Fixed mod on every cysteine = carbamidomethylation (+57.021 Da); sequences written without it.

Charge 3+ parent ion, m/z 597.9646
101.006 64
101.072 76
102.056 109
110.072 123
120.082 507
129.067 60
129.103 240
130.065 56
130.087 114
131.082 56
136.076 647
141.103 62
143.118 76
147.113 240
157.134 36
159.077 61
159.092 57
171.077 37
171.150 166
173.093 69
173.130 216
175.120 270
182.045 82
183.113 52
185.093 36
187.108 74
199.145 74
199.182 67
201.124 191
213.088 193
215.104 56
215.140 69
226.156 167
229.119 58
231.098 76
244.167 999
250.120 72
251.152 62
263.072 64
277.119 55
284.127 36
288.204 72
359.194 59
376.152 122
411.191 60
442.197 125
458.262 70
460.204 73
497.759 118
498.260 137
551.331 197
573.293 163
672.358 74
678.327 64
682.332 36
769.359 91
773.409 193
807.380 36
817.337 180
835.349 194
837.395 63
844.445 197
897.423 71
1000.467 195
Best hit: TGTEAPDYLATVDVDPK
Est. probability: 99%
Modifications: none | Theoretical neutral mass: 1790.8574 Da | Protein match: Methanethiol oxidase (SELENBP1, Q13228) | Protein positions: 36-52 | Protein's organism: Homo sapiens | Neutral mass: 1790.872 Da
Peaks accounted for: 102.056 E immonium; 129.103 y1-H2O; 130.087 y1-NH3; 131.082 a2; 136.076 Y immonium; 147.113 y1; 159.077 b2; 173.093 internal-AT; 173.130 internal-TV-CO; 183.113 internal-TV-H2O; 185.093 internal-PD-CO; 187.108 internal-VD-CO; 201.124 internal-TV; 213.088 internal-PD; 215.104 internal-VD; 226.156 y2-H2O; 231.098 internal-TE; 244.167 y2; 284.127 internal-APD; 359.194 y3; 376.152 internal-PDY; 442.197 b5-H2O; 458.262 y4; 460.204 b5; 573.293 y5; 672.358 y6; 773.409 y7; 817.337 b8-H2O; 835.349 b8; 837.395 y16-NH3^2; 844.445 y8

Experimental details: Source organism: Homo sapiens. Conditions of this sample: method: Q Exactive, LC-MS/MS. Dissociation method: HCD.